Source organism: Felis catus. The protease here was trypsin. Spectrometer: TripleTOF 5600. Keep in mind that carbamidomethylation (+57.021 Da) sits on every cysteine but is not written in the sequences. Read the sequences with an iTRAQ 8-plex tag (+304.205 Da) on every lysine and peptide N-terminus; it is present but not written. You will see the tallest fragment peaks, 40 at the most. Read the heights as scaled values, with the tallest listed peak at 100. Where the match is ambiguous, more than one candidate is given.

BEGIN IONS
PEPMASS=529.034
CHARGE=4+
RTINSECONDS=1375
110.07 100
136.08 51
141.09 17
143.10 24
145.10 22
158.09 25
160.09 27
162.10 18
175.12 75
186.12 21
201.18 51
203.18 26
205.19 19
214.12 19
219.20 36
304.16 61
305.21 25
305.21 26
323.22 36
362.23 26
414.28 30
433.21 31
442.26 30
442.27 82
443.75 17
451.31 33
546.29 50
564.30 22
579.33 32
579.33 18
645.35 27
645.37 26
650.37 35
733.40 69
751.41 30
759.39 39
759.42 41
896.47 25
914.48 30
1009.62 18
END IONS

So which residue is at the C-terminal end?
R (arginine).

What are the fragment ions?
m/z 175.12: y1
m/z 304.16: y2
m/z 433.21: y3
m/z 546.29: y4
m/z 645.35: y5
m/z 759.39: y6
m/z 442.27: b1
m/z 579.33: b2
m/z 650.37: b3
m/z 751.41: b4
m/z 914.48: b5
m/z 564.30: b7++
m/z 158.09: y1-NH3
m/z 733.40: b4-H2O
m/z 896.47: b5-H2O
m/z 414.28: a1
m/z 186.12: int VN-CO
m/z 214.12: int VN
m/z 110.07: H immonium
m/z 136.08: Y immonium
m/z 305.21: cleaved tag

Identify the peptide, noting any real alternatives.
  HHATYVNNLNVLEER (very high)

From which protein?
Superoxide dismutase (SOD2, A0ABI7Z3P6), residues 54 to 68.

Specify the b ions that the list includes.
b1, b2, b3, b4, b5 and b7.

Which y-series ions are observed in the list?
y1, y2, y3, y4, y5 and y6.

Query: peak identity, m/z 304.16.
Ion y2 is the peak at m/z 304.16: the last 2 residues (ER), charge 1+.